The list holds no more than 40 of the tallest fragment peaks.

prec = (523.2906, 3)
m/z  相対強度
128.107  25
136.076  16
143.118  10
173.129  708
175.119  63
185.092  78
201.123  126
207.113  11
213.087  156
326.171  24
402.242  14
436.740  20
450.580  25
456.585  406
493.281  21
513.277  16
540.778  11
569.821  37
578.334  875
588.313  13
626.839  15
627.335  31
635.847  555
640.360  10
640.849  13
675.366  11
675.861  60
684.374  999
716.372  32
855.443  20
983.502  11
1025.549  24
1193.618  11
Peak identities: y1 175.12; y3 402.24; y4 588.31; y5 716.37; y6^2+ 436.74; y7^2+ 493.28; y9^2+ 578.33; y10^2+ 635.85; y11^2+ 684.37; y11^3+ 456.59; b2 201.12; y6-17 855.44; y8-17 1025.55; y8-17^2+ 513.28; y9-17^2+ 569.82; y10-18^2+ 626.84; y10-17^2+ 627.34; y11-18^2+ 675.37; y11-17^2+ 675.86; a2 173.13; PD-28 internal 185.09; PD internal 213.09; LPD internal 326.17
Candidates, best first:
1. SLPDLGLRQE[Carbamidomethyl]NIR (fairly confident, 90%)
Modifications: carbamidomethylation on E10
Matched intensity: 97%
Backbone bonds with an ion: 9 of 12
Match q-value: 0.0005
Source protein: Pyruvate carboxylase, mitochondrial (PC, P11498)
Location: 356-368
Taxon: Homo sapiens
Observed mass: 1566.850 Da

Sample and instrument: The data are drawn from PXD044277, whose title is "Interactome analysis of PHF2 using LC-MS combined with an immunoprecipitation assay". Sampled organism(s): Homo sapiens. Recorded for this sample: strain: HepG2; material: cells; genotype: overexpression of Flag/SBP-tagged PHF2; extract: streptavidin affinity pull-down; treatment: bait: Flag/SBP-PHF2. Protease: trypsin. Spectra were acquired by HCD fragmentation; the instrument was Q Exactive.